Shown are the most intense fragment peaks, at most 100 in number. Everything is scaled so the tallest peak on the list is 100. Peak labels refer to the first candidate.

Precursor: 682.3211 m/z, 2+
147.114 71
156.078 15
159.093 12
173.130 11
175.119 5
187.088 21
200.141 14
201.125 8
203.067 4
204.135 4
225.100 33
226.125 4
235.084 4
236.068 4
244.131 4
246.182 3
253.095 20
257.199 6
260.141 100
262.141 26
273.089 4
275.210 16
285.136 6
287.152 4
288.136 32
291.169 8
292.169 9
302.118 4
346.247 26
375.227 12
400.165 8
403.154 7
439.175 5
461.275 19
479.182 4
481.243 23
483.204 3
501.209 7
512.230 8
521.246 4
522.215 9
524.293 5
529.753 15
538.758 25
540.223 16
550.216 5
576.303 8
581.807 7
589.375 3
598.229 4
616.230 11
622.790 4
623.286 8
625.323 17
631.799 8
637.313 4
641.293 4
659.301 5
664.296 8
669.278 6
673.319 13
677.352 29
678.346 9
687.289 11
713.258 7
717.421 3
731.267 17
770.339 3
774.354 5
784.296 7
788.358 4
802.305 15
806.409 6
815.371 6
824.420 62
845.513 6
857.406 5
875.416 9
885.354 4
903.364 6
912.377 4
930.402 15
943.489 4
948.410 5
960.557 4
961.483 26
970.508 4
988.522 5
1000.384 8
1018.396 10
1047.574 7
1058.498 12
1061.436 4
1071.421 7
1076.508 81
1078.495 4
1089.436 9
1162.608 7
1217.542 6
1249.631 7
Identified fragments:
260.141 a2
1076.508 y9
147.114 y1
824.420 y7
225.100 internal-DH-28
288.136 b2
677.352 y6
961.483 y8
346.247 y3
538.758 y9(2+)
481.243 y8(2+)
253.095 internal-DH
461.275 y4
275.210 y2
540.223 b4
529.753 y9-18(2+)
200.141 internal-AK
673.319 prec-18(2+)
159.093 Imm-W
1058.498 y9-18
687.289 b5
1018.396 b8
1089.436 b9
522.215 b4-18
576.303 y5
631.799 y10(2+)
623.286 y10-17(2+)
1000.384 b8-18
512.230 a4
400.165 internal-DHF
1071.421 b9-18
669.278 b5-18
806.409 y7-18
1217.542 b10
257.199 y2-18
285.136 internal-HF
903.364 b7
659.301 a5
439.175 internal-WDH
479.182 internal-FTDD
302.118 internal-WD
622.790 y10-18(2+)
885.354 b7-18
1061.436 a9
Best candidate: TWDHFTDDAKK (prob. 99%)
Elemental formula: C61H86N16O20
Bond coverage: 10 of 10
Apparently also in the isolation window: ISDSDKQTILDK/2 at m/z 681.86, with b2 201.125, y2 262.141, y3 375.227, y6 717.421, y7 845.513, b8 875.416, y9 1047.574, y10 1162.608, y11 1249.631

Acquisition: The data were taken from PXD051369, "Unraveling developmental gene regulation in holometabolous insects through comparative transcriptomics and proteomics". The sample comes from Bombyx mori. Sample conditions: material: whole animal; time: egg, freshly laid (white); stage: egg. Peptides were produced with trypsin as the protease. Fragment spectra were generated by HCD and measured on Orbitrap Exploris 480.